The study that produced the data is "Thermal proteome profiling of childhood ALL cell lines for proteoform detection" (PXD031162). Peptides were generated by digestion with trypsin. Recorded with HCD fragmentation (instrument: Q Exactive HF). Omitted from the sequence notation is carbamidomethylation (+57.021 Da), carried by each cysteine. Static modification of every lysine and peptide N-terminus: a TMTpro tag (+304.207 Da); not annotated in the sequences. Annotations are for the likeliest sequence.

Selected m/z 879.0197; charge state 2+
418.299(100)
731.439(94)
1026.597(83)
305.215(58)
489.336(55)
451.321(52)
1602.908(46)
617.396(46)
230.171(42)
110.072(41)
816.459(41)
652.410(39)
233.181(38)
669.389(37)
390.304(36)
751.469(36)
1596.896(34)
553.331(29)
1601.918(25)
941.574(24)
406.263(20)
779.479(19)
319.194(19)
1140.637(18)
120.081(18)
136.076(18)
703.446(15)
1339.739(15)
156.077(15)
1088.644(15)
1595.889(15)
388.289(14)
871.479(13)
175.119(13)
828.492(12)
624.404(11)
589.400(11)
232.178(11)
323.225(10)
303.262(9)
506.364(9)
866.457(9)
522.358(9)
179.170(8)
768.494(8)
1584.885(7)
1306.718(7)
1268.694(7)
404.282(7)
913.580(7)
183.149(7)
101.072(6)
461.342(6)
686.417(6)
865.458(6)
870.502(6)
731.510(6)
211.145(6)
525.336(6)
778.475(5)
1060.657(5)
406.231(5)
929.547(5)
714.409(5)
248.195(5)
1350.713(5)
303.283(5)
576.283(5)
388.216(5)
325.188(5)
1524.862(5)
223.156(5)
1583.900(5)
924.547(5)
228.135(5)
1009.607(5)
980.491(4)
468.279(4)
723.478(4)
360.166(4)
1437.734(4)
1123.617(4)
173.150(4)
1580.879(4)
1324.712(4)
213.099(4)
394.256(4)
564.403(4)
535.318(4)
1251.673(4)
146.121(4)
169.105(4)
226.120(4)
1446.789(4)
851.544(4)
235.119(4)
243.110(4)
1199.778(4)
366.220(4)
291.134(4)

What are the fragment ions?
451.321 (y1+ +K) | 669.389 (y2+ +W[Dioxidation]) | 816.459 (y3+ +F) | 929.547 (y4+ +L) | 1026.597 (y5+ +P) | 1140.637 (y6+ +N) | 1268.694 (y7+ +Q) | 1339.739 (y8+ +A) | 418.299 (b1+ +L) | 489.336 (b2+ +A) | 617.396 (b3+ +Q) | 731.439 (b4+ +N) | 828.492 (b5+ +P) | 941.574 (b6+ +L) | 1088.644 (b7+ +F) | 1306.718 (b8+ +W[Dioxidation]) | 1123.617 (y6-NH3+) | 1251.673 (y7-NH3+) | 714.409 (b4-NH3+) | 924.547 (b6-NH3+) | 390.304 (a1+) | 461.342 (a2+) | 589.400 (a3+) | 703.446 (a4+) | 913.580 (a6+) | 1060.657 (a7+) | 870.502 (precursor-NH3++) | 183.149 (PL-CO internal) | 211.145 (PL internal) | 243.110 (QN internal) | 325.188 (NPL internal) | 576.283 (PLFW[Dioxidation] internal) | 101.072 (imm Q) | 120.081 (imm F) | 305.215 (whole tag)

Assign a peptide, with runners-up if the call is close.
LAQNPLFW[Dioxidation]K
ID confidence: very likely

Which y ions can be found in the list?
y1, y2, y3, y4, y5, y6, y7 and y8.